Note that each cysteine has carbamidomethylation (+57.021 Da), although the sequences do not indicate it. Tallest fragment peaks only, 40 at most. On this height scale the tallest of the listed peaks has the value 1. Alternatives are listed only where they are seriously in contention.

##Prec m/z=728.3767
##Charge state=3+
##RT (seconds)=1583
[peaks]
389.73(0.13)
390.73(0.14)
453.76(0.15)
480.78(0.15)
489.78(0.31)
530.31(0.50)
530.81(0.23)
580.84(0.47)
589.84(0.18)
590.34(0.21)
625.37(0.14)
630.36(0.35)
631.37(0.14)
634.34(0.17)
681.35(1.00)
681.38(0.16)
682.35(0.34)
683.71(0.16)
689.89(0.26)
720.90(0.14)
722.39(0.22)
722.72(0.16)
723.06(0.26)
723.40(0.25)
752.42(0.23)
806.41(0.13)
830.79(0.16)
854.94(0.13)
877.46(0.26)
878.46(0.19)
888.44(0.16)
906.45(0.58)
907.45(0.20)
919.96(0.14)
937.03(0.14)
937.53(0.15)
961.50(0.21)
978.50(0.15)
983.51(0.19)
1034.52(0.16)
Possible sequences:
#1 FHGEPIPVTVTVTNNTEKTV (prob. 90%)
Mods: none | Formula: C97H155N25O32 | Error: -8.6 ppm | Intensity explained: 54% | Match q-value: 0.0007 | Protein's organism: Homo sapiens | Cleavage: one end was not made by the enzyme
Fragment annotation: 389.73 is b7 2+; 453.76 is y8 2+; 489.78 is b9 2+; 530.31 is b10-H2O 2+; 580.84 is b11-H2O 2+; 589.84 is b11 2+; 630.36 is b12-H2O 2+; 681.35 is b6; 689.89 is b13 2+; 722.39 is precursor-H2O 3+; 877.46 is b8; 878.46 is b8 13C; 888.44 is y8-H2O; 906.45 is y8; 907.45 is y8 13C; 978.50 is b9

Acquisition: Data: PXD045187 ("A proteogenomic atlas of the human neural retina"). Species sampled: Homo sapiens. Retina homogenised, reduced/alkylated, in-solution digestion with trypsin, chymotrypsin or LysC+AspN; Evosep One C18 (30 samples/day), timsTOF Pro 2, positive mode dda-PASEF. Recorded for this sample: material: neural retina; clinical group: healthy (no visual impairment). Enzyme used for proteolysis: chymotrypsin. Spectra were acquired on timsTOF Pro 2. Fragment masses are of low resolution, good to about 0.5 m/z.